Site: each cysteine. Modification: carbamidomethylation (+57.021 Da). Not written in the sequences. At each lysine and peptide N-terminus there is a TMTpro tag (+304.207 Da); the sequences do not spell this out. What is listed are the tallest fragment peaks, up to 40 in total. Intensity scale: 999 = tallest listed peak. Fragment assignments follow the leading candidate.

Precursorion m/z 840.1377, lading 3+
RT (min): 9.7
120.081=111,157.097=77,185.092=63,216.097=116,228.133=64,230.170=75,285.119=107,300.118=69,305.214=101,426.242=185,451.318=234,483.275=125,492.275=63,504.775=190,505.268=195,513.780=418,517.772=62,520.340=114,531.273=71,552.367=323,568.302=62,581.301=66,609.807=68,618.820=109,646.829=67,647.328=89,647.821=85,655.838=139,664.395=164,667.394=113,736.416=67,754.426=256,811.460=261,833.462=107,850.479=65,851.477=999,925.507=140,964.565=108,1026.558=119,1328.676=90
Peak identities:
451.318,y1 +K
552.367,y2 +T
667.394,y3 +D
754.426,y4 +S
851.477,y5 +P
426.242,y5^2
964.565,y6 +L
664.395,b3 +TR[Deamidated]T
811.460,b4 +F
925.507,b5 +N
1026.558,b6 +T
513.780,b6^2
1328.676,b10
736.416,y4-H2O
833.462,y5-H2O
504.775,b6-H2O^2
505.268,b6-NH3^2
655.838,b10-H2O^2
157.097,int PS-CO
185.092,int PS
216.097,int NT
228.133,int GGL
300.118,int PSD
120.081,immonium F
305.214,whole tag
Sequence: TR[Deamidated]TFNTSTGGLLLPSDTK 0.90
Mods: citrullination on R2
Chemical formula: C98[13C]14H186N24[15N]4O36
Calculated monoisotopic mass: 2517.3936 Da
Error: -0.9 ppm
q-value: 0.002
Precursor neutral mass: 2517.391 Da

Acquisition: Origin (species): Homo sapiens. The protein sample was treated with trypsin for digestion. The spectra come from Orbitrap Astral, and fragmentation was by HCD.